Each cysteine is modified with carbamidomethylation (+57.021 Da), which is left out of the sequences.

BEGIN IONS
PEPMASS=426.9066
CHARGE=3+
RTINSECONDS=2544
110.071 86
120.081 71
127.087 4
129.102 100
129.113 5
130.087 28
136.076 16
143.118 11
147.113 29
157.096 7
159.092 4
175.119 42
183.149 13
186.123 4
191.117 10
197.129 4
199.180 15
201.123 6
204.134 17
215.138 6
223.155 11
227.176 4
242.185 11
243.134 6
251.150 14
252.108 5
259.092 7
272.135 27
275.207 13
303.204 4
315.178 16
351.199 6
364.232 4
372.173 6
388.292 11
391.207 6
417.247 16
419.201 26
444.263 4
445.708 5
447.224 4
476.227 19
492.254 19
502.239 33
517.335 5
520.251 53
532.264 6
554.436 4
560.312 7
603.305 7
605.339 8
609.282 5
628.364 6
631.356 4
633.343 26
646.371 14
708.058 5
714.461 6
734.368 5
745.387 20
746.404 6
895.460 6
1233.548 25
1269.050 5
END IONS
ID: RDFTLEELKK - confident
PTMs: none; Calculated monoisotopic mass: 1277.6980 Da; Matched intensity: 51%; Cleavages seen: 8 of 9; Protein: Membrane-associated progesterone receptor component 1 (413164, A0A7M7R8M4); Residues: 72-81; Taxon: Apis mellifera
Marked peaks: imm. F at 120.081, y1-H2O at 129.102, a1 at 129.113, y1-NH3 at 130.087, y1 at 147.113, b2 at 272.135, y2 at 275.207, y5-NH3++ at 315.178, int(LEE) at 372.173, y3 at 388.292, a3 at 391.207, b3 at 419.201, a4 at 492.254, b4-H2O at 502.239, y4 at 517.335, b4 at 520.251, a5 at 605.339, y5-H2O at 628.364, b5 at 633.343, y5 at 646.371

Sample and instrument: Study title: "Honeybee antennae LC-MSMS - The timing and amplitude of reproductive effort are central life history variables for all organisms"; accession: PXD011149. The sample was obtained from Apis mellifera. Digested with trypsin. The instrument in this experiment was Q Exactive.